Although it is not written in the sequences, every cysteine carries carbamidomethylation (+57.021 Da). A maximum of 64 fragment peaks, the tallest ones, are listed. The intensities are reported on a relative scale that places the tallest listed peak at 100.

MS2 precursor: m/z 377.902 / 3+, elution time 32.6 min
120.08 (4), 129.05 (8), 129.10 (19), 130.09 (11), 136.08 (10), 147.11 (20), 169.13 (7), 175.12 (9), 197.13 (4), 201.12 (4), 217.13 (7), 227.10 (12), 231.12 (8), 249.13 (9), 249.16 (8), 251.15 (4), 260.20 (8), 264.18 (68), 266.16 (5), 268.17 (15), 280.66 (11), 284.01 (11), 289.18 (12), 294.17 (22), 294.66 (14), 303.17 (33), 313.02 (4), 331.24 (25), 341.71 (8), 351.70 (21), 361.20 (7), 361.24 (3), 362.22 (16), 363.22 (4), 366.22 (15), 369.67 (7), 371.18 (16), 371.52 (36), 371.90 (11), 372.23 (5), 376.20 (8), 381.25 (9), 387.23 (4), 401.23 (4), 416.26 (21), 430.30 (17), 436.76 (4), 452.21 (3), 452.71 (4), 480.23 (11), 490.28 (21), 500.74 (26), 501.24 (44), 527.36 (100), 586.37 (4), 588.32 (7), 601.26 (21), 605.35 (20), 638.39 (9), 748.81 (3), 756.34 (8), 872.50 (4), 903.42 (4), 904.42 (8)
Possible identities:
- KHLPEPVAIK [0.99]
Modifications: none
Molecular formula: C53H90N14O13
Theoretical neutral mass: 1130.6812 Da
Protein: Small subunit processome component 20 homolog (UTP20, O75691)
Position in protein: 2510-2519
Species: Homo sapiens
Ions assigned:
y_1-H2O	129.10
y_1-NH3	130.09
y_1	147.11
int(PV-CO)	169.13
int(PV)	197.13
int(PE)	227.10
b_2-NH3	249.13
int(HL)	251.15
y_2	260.20
y_5^2+	264.18
b_2	266.16
int(PVA)	268.17
b_5-H2O^2+	294.17
b_5-NH3^2+	294.66
b_5^2+	303.17
y_3	331.24
b_6^2+	351.70
b_3-H2O	361.24
b_3-NH3	362.22
parent-H2O^3+	371.90
parent-NH3^3+	372.23
int(PVAI)	381.25
b_7^2+	401.23
y_4	430.30
b_8^2+	436.76
y_5	527.36
b_5-NH3	588.32
b_5	605.35
y_6-H2O	638.39
b_8	872.50

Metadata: The specimen is from Homo sapiens. Proteins were cut into peptides with trypsin. MS/MS fragmentation: HCD.